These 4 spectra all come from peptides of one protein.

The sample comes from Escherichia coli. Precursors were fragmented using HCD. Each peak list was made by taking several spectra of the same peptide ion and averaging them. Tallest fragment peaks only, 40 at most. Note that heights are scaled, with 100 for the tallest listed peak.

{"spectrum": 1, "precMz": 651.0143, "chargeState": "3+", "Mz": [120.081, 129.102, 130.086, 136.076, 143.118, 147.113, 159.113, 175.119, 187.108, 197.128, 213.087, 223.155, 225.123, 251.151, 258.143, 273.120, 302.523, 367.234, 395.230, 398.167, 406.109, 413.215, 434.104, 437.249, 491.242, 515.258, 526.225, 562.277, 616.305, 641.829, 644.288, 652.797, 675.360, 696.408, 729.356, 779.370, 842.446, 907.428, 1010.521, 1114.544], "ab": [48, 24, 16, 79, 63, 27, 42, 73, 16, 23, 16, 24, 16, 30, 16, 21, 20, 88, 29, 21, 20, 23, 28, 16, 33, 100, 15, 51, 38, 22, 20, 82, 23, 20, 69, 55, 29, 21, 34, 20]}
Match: HISVYEIVGEQGLLHEK [0.99]
Fragment ions:
* 147.113 = y1+
* 413.215 = y3+
* 696.408 = y6+
* 1010.521 = y9+
* 251.151 = b2+
* 437.249 = b4+
* 729.356 = b6+
* 842.446 = b7+
* 129.102 = y1-H2O+
* 130.086 = y1-NH3+
* 258.143 = y2-H2O+
* 223.155 = a2+
* 136.076 = Y immonium

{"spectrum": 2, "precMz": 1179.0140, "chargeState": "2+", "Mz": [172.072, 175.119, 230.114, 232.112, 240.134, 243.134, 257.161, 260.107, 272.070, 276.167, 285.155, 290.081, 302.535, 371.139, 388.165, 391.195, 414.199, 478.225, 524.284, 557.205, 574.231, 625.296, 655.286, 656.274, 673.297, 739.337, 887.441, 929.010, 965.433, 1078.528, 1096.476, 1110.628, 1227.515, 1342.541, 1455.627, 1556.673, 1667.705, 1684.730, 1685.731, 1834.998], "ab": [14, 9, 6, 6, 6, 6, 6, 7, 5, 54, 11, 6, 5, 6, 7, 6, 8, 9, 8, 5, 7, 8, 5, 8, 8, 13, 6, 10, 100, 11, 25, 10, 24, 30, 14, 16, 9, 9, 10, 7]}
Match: GNIEC[+57.0215]VQTLDMMPENFSDTR [0.99]
Fragment ions:
* 175.119 = y1+
* 276.167 = y2+
* 391.195 = y3+
* 478.225 = y4+
* 625.296 = y5+
* 739.337 = y6+
* 965.433 = y8+
* 1096.476 = y9+
* 1227.515 = y10+
* 1342.541 = y11+
* 1455.627 = y12+
* 1556.673 = y13+
* 1684.730 = y14+
* 172.072 = b2+
* 285.155 = b3+
* 414.199 = b4+
* 574.231 = b5+
* 673.297 = b6+
* 1667.705 = y14-NH3+
* 557.205 = b5-NH3+
* 655.286 = b6-H2O+
* 656.274 = b6-NH3+
* 257.161 = a3+
* 230.114 = internal QT
* 232.112 = internal C[+57.0215]V-CO
* 243.134 = internal IE
* 260.107 = internal C[+57.0215]V
* 272.070 = internal EC[+57.0215]-H2O
* 290.081 = internal EC[+57.0215]
* 388.165 = internal C[+57.0215]VQ
* 1685.731 = y14+ isotope

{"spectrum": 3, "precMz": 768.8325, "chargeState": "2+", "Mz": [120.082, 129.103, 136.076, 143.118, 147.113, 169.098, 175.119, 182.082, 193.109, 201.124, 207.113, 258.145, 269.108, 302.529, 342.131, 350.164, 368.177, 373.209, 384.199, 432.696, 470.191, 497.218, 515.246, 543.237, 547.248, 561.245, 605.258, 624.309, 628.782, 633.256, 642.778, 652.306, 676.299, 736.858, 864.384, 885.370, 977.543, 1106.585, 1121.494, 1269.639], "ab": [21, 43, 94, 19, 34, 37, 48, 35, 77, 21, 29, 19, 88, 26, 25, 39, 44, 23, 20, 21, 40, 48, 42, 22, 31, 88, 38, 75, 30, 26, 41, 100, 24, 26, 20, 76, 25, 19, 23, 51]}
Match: HMVFHPN[+0.9840]EQYAY [0.99]
Fragment ions:
* 182.082 = y1+
* 885.370 = y7+
* 269.108 = b2+
* 368.177 = b3+
* 515.246 = b4+
* 652.306 = b5+
* 864.384 = b7+
* 432.696 = b7++
* 497.218 = b8++
* 1121.494 = b9+
* 561.245 = b9++
* 642.778 = b10++
* 350.164 = b3-H2O+
* 624.309 = a5+
* 342.131 = internal PN[+0.9840]E
* 384.199 = internal VFH
* 470.191 = internal PN[+0.9840]EQ
* 633.256 = internal PN[+0.9840]EQY
* 120.082 = F immonium
* 136.076 = Y immonium

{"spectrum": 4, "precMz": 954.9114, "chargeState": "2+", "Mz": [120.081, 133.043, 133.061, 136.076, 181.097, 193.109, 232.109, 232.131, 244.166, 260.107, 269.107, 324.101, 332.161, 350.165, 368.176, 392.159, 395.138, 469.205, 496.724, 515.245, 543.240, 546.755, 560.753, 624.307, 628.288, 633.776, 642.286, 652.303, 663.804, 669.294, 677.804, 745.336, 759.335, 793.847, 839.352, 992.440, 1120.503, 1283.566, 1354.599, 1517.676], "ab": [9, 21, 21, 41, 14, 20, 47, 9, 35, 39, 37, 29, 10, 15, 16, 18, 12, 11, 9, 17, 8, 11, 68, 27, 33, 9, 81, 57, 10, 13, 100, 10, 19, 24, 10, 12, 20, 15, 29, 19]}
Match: HMVFHPNEQYAYC[+57.0215]VN [0.99]
Fragment ions:
* 133.061 = y1+
* 232.131 = y2+
* 392.159 = y3+
* 269.107 = b2+
* 368.176 = b3+
* 515.245 = b4+
* 652.303 = b5+
* 992.440 = b8+
* 496.724 = b8++
* 1120.503 = b9+
* 560.753 = b9++
* 1283.566 = b10+
* 642.286 = b10++
* 1354.599 = b11+
* 677.804 = b11++
* 1517.676 = b12+
* 759.335 = b12++
* 839.352 = b13++
* 350.165 = b3-H2O+
* 633.776 = b10-NH3++
* 669.294 = b11-NH3++
* 624.307 = a5+
* 232.109 = internal C[+57.0215]V-CO
* 260.107 = internal C[+57.0215]V
* 324.101 = internal YC[+57.0215]
* 395.138 = internal AYC[+57.0215]
* 469.205 = internal PNEQ
* 120.081 = F immonium
* 133.043 = C(cam) immonium
* 136.076 = Y immonium

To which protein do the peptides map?
6-phosphogluconolactonase (pgl, P52697).

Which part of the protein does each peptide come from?
HMVFHPNEQYAY (180-191), HMVFHPNEQYAYCVN (180-194), GNIECVQTLDMMPENFSDTR (210-229), HISVYEIVGEQGLLHEK (298-314).

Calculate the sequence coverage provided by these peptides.
In residues: 52 of 331, or 16%.